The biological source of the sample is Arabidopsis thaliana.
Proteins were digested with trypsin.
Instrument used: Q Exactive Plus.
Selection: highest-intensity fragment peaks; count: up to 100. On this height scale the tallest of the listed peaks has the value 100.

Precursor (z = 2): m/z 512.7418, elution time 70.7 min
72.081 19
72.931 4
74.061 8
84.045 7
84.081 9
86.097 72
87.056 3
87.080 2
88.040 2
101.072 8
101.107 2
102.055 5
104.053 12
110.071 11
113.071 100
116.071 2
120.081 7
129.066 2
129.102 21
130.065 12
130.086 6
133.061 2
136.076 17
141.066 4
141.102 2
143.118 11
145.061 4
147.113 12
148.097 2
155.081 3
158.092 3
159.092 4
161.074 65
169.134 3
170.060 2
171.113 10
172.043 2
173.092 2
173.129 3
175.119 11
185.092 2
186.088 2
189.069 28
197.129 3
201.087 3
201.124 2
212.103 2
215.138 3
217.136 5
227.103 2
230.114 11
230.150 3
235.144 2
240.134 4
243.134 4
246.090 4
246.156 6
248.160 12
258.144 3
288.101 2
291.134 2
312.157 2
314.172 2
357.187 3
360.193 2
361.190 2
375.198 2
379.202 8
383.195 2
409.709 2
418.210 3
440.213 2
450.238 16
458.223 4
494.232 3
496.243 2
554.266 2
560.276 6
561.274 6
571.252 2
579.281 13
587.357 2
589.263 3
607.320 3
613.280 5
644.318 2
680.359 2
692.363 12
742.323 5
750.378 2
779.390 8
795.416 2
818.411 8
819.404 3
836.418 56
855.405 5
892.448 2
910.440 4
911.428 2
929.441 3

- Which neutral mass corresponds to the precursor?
  The neutral mass is 1023.469 Da, from (m/z − 1.00728) × 2.

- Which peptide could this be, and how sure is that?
  GMGSLEAMTK [99%]

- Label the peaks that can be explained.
  imm(T) at 74.061 | imm(E-H2O) at 84.045 | imm(K-NH3) at 84.081 | imm(L/I) at 86.097 | imm(K) at 101.107 | imm(E) at 102.055 | imm(M) at 104.053 | y1-H2O at 129.102 | y1-NH3 at 130.086 | int. GS at 145.061 | y1 at 147.113 | a2 at 161.074 | int. EA-CO at 173.092 | int. SL-CO at 173.129 | b2 at 189.069 | int. EA at 201.087 | int. SL at 201.124 | int. LE-CO at 215.138 | y2-H2O at 230.150 | int. GSL-H2O at 240.134 | int. LE at 243.134 | b3 at 246.090 | y2 at 248.160 | int. GSL at 258.144 | int. LEA at 314.172 | y3-H2O at 361.190 | y3 at 379.202 | y8-H2O 2+ at 409.709 | y4 at 450.238 | y5-H2O at 561.274 | y5 at 579.281 | y6 at 692.363 | y7 at 779.390 | y8-H2O at 818.411 | y8 at 836.418